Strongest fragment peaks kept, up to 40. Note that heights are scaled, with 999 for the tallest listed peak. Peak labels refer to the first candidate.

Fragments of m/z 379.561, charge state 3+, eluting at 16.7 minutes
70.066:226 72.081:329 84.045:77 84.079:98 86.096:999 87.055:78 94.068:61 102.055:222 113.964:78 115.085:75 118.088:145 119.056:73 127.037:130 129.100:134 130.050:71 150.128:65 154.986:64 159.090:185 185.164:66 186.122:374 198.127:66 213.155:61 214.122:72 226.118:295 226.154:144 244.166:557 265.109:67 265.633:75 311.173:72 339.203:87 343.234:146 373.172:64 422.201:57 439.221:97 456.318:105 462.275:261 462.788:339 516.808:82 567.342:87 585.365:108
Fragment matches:
* 244.17 = y2
* 343.23 = y3
* 456.32 = y4
* 585.37 = y5
* 462.28 = y8 2+
* 214.12 = b2
* 311.17 = b3
* 226.15 = y2-H2O
* 567.34 = y5-H2O
* 422.20 = b4-NH3
* 87.06 = a1
* 186.12 = a2
* 226.12 = PQ internal
* 339.20 = PQL internal
* 70.07 = imm(P)
* 72.08 = imm(V)
* 84.05 = imm(E-H2O)
* 86.10 = imm(L/I)
* 102.06 = imm(E)
Ranked matches:
1. NVPQLEIVPK: 0.99
Modifications: none; Intensity explained: 67%; Measured neutral mass: 1135.661 Da

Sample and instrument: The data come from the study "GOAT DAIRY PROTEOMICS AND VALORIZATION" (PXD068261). Origin (species): Capra hircus. Sample conditions: strain: Murciano-Granadina; material: mature milk whey; time: full lactation; method: reversed-phase LC-MS/MS, positive mode, Q-TOF. Protease: trypsin.